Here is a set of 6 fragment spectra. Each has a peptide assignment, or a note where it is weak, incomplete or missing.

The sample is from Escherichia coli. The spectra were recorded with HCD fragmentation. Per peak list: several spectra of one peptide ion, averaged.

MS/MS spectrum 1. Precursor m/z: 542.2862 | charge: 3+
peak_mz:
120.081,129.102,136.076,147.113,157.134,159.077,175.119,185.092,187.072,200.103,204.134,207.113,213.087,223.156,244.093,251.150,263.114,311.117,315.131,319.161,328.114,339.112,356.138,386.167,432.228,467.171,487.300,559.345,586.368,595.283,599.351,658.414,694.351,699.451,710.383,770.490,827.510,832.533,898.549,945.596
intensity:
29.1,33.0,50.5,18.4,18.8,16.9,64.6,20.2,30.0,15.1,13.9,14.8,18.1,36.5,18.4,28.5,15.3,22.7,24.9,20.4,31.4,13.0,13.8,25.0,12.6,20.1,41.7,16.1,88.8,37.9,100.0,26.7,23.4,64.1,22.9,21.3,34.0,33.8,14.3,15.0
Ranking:
1. LHPALADNVVYAADR [0.90]
Peak assignments:
ion	m/z
y(1)	175.119
y(5)	595.283
y(6)	694.351
b(2)	251.150
a(2)	223.156
Imm-Y	136.076

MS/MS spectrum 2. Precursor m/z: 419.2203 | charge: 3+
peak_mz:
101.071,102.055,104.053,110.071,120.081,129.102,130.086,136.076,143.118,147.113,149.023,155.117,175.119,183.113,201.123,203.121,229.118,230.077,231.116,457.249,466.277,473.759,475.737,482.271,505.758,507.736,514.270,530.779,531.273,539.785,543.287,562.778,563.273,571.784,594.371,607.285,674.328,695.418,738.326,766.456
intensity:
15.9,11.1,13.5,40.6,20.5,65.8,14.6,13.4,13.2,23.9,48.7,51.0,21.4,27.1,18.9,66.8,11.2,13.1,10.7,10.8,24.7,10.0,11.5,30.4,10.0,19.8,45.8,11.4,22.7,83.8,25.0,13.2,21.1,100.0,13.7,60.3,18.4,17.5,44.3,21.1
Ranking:
1. LDNM[+15.9949]ATKYRK [0.99]
Peak assignments:
ion	m/z
y(1)	147.113
y(3)	466.277
y(4)	594.371
y(5)	695.418
y(6)	766.456
y(7)(2+)	457.249
y(8)(2+)	514.270
y(9)(2+)	571.784
b(2)	229.118
y(1)-H2O	129.102
y(1)-NH3	130.086
y(8)-CH4SO(2+)	482.271
y(8)-NH3(2+)	505.758
y(9)-CH4SO(2+)	539.785
y(9)-H2O(2+)	562.778
y(9)-NH3(2+)	563.273
a(2)	201.123
Imm-M	104.053
Imm-Y	136.076

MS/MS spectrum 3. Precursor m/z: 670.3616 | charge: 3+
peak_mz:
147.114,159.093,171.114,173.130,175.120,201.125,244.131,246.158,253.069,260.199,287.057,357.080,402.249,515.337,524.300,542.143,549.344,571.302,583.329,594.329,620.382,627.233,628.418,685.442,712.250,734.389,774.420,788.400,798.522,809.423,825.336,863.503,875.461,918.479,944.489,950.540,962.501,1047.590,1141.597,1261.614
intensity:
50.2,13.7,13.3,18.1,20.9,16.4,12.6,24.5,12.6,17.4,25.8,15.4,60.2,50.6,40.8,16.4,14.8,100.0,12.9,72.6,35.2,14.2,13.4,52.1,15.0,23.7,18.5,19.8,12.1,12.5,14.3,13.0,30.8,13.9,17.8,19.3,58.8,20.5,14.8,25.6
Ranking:
1. LDIRFETSPSDKAAAFIK [0.99]
Peak assignments:
ion	m/z
y(1)	147.114
y(2)	260.199
y(5)	549.344
y(6)	620.382
y(8)	863.503
y(9)	950.540
y(10)	1047.590
y(10)(2+)	524.300
y(16)(3+)	594.329
b(6)	774.420
b(7)	875.461
b(8)	962.501
b(11)	1261.614
b(8)-H2O	944.489
a(2)	201.125

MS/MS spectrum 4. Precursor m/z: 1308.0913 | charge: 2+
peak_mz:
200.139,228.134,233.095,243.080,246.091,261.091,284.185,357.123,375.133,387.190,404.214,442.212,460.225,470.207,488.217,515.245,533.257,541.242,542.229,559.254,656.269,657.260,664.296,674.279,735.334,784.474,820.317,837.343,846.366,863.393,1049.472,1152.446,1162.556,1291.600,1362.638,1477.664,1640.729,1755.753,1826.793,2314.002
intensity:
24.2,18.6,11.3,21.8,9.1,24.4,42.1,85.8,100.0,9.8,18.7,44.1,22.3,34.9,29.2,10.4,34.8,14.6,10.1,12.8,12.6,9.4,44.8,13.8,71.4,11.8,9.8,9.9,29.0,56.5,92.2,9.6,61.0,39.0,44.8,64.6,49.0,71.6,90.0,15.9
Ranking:
1. KR[+0.9840]EM[+15.9949]NIADYDAELWQAMEQEK [0.80]
2. KREM[+15.9949]N[+0.9840]IADYDAELWQAMEQEK [0.15]
Peak assignments, taking the likeliest candidate:
ion	m/z
y(3)	404.214
y(4)	533.257
y(5)	664.296
y(6)	735.334
y(7)	863.393
y(8)	1049.472
y(9)	1162.556
y(10)	1291.600
y(11)	1362.638
y(12)	1477.664
y(13)	1640.729
y(14)	1755.753
y(15)	1826.793
y(3)-NH3	387.190
y(4)-H2O	515.245
y(7)-NH3	846.366
internal NI-CO	200.139
internal NI	228.134
internal ME-CO	233.095
internal ME-H2O	243.080
internal ME	261.091

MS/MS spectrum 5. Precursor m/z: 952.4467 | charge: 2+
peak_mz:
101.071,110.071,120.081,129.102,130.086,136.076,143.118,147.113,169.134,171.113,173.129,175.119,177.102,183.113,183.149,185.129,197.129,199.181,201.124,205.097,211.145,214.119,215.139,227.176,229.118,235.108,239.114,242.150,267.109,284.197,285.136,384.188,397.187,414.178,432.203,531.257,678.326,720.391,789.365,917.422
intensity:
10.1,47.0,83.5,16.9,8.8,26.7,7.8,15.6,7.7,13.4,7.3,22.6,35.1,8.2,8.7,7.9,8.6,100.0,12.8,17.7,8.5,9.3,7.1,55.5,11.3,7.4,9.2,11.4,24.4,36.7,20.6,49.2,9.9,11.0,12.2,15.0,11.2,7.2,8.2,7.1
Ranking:
1. LLGFSDSSYQQFFHEV [0.90]
Peak assignments:
ion	m/z
y(3)	384.188
y(4)	531.257
y(5)	678.326
b(2)	227.176
b(3)	284.197
y(2)-H2O	229.118
y(7)-NH3	917.422
a(2)	199.181
internal LG-CO	143.118
internal LG	171.113
internal GF-CO	177.102
internal GF	205.097
internal FS	235.108
internal HE-CO	239.114
internal HE	267.109
internal FH	285.136
internal FHE	414.178
internal FFH	432.203
Imm-Q	101.071
Imm-H	110.071
Imm-F	120.081
Imm-Y	136.076

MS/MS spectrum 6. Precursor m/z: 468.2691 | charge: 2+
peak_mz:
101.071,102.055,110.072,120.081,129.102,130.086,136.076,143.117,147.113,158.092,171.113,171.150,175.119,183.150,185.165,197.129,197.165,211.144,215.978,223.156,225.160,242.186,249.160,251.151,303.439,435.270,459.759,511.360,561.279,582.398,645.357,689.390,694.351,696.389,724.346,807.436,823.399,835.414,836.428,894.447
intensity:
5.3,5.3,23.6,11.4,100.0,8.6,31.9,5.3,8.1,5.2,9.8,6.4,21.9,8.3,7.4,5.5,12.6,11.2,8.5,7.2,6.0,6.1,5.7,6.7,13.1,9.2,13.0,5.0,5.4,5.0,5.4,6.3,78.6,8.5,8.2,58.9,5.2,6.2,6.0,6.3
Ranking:
1. KLGSDFIR [0.98]
Peak assignments:
ion	m/z
y(1)	175.119
y(3)	435.270
y(6)	694.351
y(7)	807.436
b(2)	242.186
y(1)-NH3	158.092
b(2)-NH3	225.160
p-NH3(2+)	459.759
Imm-F	120.081